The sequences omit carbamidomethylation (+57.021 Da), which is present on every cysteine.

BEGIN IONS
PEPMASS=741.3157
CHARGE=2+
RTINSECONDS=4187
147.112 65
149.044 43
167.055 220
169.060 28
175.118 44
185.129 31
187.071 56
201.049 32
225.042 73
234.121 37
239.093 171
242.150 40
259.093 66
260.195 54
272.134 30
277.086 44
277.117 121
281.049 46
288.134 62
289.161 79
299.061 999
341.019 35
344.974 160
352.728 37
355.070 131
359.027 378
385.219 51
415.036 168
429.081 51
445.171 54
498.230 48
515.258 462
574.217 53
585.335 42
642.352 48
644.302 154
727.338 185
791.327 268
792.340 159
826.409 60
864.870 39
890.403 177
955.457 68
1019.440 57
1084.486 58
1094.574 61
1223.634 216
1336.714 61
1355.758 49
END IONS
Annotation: y1+ at 175.118, y2+ at 289.161, y4+ at 515.258, y5+ at 644.302, y6+ at 791.327, y7+ at 890.403, y8+ at 1019.440, b2+ at 187.071, y2-NH3+ at 272.134, y4-NH3+ at 498.230, y6-CH4SO+ at 727.338, y7-CH4SO+ at 826.409, y9-CH4SO+ at 1084.486, b2-H2O+ at 169.060, b4-H2O+ at 445.171, b5-H2O+ at 574.217
Ranked matches:
1. EGFEEVM(+15.99)EPENR	confident, 99%
Modified residues: oxidation on M7 | Molecular formula: C61H92N16O25S | Precursor mass error: +1.9 ppm | Observed mass: 1480.617 Da | Residues whose order the peaks leave open: E1-G2, F3-E4, P9-E10
Apparently also in the isolation window: RIDTVGPQVGAELK, 2+, precursor 741.92. Ions: y1+ at 147.112, y2+ at 260.195, b3+ at 385.219, b5+ at 585.335, b6+ at 642.352, b12+ at 1223.634, b13+ at 1336.714

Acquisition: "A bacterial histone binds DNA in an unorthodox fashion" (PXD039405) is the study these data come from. Sample conditions: organism: Bdellovibrio bacteriovorus; material: cells; extract: whole cell extract; method: Q Exactive, HCD, 120 min gradient. Digest: trypsin. Frag. method: HCD.